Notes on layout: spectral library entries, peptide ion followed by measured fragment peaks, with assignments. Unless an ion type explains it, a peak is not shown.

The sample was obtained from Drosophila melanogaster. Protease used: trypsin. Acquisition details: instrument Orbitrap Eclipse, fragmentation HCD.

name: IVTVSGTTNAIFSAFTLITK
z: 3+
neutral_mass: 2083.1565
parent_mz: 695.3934
peak_mz: [185.164, 213.159, 248.160, 296.197, 314.207, 474.331, 575.377, 722.442, 793.477, 880.512, 926.493, 944.505, 1027.579, 1140.662]
height: [54, 39, 27, 18, 22, 20, 18, 37, 29, 57, 19, 43, 100, 26]
ann: ["a2", "b2", "y2", "b3-18", "b3", "y4", "y5", "y6", "y7", "y8", "b10-18", "b10", "y9", "y10"]
Estimated probability: 99%

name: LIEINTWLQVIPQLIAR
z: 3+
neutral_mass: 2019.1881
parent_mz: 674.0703
peak_mz: [159.091, 175.118, 199.180, 227.175, 339.202, 349.221, 356.218, 472.325, 697.433, 810.517, 853.440, 870.469, 909.586, 1037.641, 1150.732]
height: [9, 6, 15, 10, 6, 11, 6, 4, 100, 16, 5, 5, 17, 10, 5]
ann: ["imm. W", "y1", "a2", "b2", "internal IPQ", "y6^2", "b3", "y4", "y6", "y7", "b7-17", "b7", "y8", "y9", "y10"]
Estimated probability: 99%

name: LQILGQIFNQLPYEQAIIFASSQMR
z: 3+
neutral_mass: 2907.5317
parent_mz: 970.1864
peak_mz: [175.118, 233.128, 242.150, 243.109, 261.123, 299.172, 306.160, 355.234, 390.166, 518.224, 521.249, 589.262, 608.282, 653.398, 679.318, 702.346, 766.478, 820.909, 826.386, 939.470, 1027.588, 1052.553, 1123.590, 1138.618, 1139.616, 1155.649, 1268.732, 1380.700, 1543.761, 1640.805]
height: [12, 18, 39, 8, 16, 9, 14, 26, 31, 33, 20, 27, 35, 20, 47, 18, 11, 8, 100, 93, 14, 51, 40, 11, 11, 22, 35, 9, 8, 58]
ann: ["y1", "internal PY-28", "b2", "internal NQ", "internal PY", "internal LGQ", "y2", "b3", "internal PYE", "internal PYEQ", "y4", "internal PYEQA", "y5", "b6", "y6", "internal PYEQAI", "b7", "y14^2", "y7", "y8", "b9", "y9", "y10", "b10-17", "b10-17 M+1", "b10", "b11", "y12", "y13", "y14"]
Estimated probability: 99%

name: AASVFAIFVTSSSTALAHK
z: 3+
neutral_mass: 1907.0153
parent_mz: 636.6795
peak_mz: [159.113, 187.107, 212.103, 219.113, 219.149, 230.113, 233.165, 247.144, 261.160, 284.172, 311.171, 332.196, 334.176, 355.208, 405.213, 640.376, 727.409, 814.441, 901.471, 984.507, 1002.519, 1101.587, 1248.655]
height: [19, 11, 30, 22, 16, 19, 10, 11, 10, 20, 16, 29, 12, 14, 19, 10, 12, 22, 43, 10, 100, 41, 45]
ann: ["internal SV-28", "internal SV", "b3-18", "internal FA", "internal VF-28", "b3", "internal IF-28", "internal VF", "internal IF", "y2", "b4-18", "internal FAI", "internal SVF", "y3", "internal ASVF", "y6", "y7", "y8", "y9", "y10-18", "y10", "y11", "y12"]
Estimated probability: 99%